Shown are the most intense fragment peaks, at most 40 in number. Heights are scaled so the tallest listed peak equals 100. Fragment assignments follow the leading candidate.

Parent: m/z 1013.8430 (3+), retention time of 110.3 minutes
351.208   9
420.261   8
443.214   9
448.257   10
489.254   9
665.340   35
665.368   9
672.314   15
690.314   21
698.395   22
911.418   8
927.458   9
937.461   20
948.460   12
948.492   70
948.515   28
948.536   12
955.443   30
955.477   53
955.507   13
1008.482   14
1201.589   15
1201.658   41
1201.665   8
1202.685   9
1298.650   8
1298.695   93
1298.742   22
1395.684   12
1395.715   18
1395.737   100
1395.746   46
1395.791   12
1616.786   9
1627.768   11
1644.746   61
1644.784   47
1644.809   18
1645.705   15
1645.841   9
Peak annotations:
665.34: y(5)+
948.49: y(8)+ +PSV
1201.66: y(11)+ +PGV
1298.70: y(12)+ +P
1395.75: y(13)+ +P
955.48: b(9)+
1644.78: b(15)+
937.46: b(9)-H2O+
1627.77: b(15)-NH3+
911.42: b(17)-NH3++
448.26: internal PPPGV
690.31: internal PLYDSN
Candidate sequences:
* HAAYPNTTVPLYDSNPPPGVPSVPMVYR | 60%
Measured neutral mass: 3038.507 Da

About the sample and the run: Organism(s): Fasciola hepatica. Recorded for this sample: material: extracellular vesicles from excretory-secretory products; time: adult stage, 5 h culture; extract: gravity flow dialysis isolation. The protease used was trypsin.